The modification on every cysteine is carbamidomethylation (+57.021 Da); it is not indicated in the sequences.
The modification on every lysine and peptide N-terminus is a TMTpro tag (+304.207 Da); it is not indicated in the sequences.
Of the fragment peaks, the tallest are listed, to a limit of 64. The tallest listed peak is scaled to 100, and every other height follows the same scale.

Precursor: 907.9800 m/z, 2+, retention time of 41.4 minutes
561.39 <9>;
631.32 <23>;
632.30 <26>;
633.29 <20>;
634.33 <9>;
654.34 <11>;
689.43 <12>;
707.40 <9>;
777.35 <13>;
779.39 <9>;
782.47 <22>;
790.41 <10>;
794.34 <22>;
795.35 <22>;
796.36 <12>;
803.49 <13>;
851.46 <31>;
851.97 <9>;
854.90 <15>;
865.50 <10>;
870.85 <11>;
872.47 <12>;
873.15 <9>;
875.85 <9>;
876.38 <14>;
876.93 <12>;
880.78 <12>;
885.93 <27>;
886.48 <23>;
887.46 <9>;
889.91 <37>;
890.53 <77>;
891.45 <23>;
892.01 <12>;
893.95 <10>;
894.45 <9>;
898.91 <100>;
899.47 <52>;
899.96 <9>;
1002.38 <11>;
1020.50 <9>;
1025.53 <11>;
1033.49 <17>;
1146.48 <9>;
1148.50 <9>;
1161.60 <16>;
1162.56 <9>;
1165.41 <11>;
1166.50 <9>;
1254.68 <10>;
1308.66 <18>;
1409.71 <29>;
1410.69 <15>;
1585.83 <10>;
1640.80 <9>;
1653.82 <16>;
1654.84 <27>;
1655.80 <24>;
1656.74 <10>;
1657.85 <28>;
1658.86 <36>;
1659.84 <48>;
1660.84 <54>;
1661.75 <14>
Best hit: TTFQENTQSISVR
Match probability: 99%
Chemical formula: C71[13C]7H128N20[15N]2O27
Calculated monoisotopic mass: 1813.9495 Da
Mass error: -2.2 ppm
Matched intensity: 27%
Cleavages seen: 8 of 12
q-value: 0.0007
Source protein: Structural maintenance of chromosomes flexible hinge domain-containing protein 1 (SMCHD1, A6NHR9)
Protein's organism: Homo sapiens
Measured neutral mass: 1813.945 Da
Order not fixed by the main ion series: E5-N6, S9-V12
Matched peaks: 561.39 -> y5, 689.43 -> y6, 790.41 -> y7, 1033.49 -> y9, 1161.60 -> y10, 1308.66 -> y11, 1409.71 -> y12, 654.34 -> b3, 782.47 -> b4, 1025.53 -> b6, 1254.68 -> b8, 1640.80 -> b12, 886.48 -> y8-H2O, 894.45 -> b5-NH3, 898.91 -> precursor-H2O++, 1162.56 -> y10 isotope, 1410.69 -> y12 isotope

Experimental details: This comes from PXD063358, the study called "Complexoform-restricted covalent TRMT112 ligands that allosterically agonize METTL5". Sample: Homo sapiens. Experimental condition: strain: Ramos; material: cells; extract: streptavidin enrichment of probe-labelled proteins (protein-directed ABPP); method: TMT multiplex, MS3, Orbitrap; multiplexed conditions: DMSO or competitors FWG-1A, FWG-1B, FWG-2A, FWG-2B (50 µM, 3 h) followed by alkyne probes FWG-3A, FWG-3B, FWG-4A, FWG-4B (10 µM, 1 h); fraction: 06. The proteins underwent trypsin digestion. MS/MS fragmentation: CID. Fragments were measured at unit resolution, so match them within 0.5 m/z.